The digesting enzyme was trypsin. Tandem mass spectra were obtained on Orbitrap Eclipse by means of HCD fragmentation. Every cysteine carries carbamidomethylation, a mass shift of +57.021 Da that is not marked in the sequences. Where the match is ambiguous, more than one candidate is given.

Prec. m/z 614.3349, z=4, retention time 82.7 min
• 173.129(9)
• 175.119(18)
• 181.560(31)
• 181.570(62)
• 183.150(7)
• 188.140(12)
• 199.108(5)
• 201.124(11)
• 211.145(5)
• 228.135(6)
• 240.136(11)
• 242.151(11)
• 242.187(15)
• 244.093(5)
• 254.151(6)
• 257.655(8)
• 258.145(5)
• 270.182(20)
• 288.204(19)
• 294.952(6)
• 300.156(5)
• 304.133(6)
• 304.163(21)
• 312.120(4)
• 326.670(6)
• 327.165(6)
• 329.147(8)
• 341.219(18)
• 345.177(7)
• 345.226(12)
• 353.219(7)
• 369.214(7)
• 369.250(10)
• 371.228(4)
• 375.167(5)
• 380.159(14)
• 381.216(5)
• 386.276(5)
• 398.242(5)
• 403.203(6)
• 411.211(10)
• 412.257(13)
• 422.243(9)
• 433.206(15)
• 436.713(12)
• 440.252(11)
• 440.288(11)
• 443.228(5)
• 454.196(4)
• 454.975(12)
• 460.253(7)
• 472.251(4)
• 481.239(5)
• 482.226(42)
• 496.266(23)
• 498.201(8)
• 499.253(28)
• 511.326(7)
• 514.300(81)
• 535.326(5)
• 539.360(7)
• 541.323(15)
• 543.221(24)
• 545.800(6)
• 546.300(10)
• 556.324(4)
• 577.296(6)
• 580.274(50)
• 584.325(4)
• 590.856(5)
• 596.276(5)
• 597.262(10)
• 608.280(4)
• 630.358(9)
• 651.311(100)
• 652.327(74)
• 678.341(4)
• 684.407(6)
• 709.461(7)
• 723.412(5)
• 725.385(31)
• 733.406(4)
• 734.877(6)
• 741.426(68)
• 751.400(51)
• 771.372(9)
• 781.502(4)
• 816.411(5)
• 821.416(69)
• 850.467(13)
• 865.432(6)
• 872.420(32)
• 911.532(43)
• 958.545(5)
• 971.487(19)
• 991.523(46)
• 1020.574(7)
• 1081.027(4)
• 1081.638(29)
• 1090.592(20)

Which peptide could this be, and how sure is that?
LPAASLGDM[+15.9949]VMATVK[+42.0106]K[+42.0106]GK[+42.0106]PELR
Chance of being right: 0.90
Not ruled out: none in contention

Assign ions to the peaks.
175.119 (y1+) | 183.150 (a2+) | 211.145 (b2+) | 240.136 (int(PAA)) | 257.655 (y4++) | 258.145 (int(SLG)) | 288.204 (y2+) | 304.133 (int(MAT)) | 327.165 (int(PAAS)) | 353.219 (b4+) | 371.228 (int(TVK[+42.0106])) | 398.242 (int(K[+42.0106]K[+42.0106]G)) | 403.203 (int(VMAT)) | 412.257 (a5+) | 422.243 (b5-H2O+) | 440.252 (b5+) | 440.288 (int(VK[+42.0106]K[+42.0106])) | 514.300 (y4+) | 535.326 (b6-H2O+) | 541.323 (y8++) | 590.856 (y9++) | 684.407 (y5+) | 723.412 (y6-H2O+) | 725.385 (b8+) | 741.426 (y6+) | 872.420 (b9+) | 911.532 (y7+) | 971.487 (b10+) | 1081.638 (y8+)

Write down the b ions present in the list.
b2, b4, b5, b8, b9 and b10.

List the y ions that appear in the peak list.
y1, y2, y4, y5, y6, y7, y8 and y9.

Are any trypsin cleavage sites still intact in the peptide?
None present.

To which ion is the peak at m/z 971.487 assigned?
The peak at m/z 971.487 comes from b10+, that is, the first 10 residues (LPAASLGDMV), charge 1+.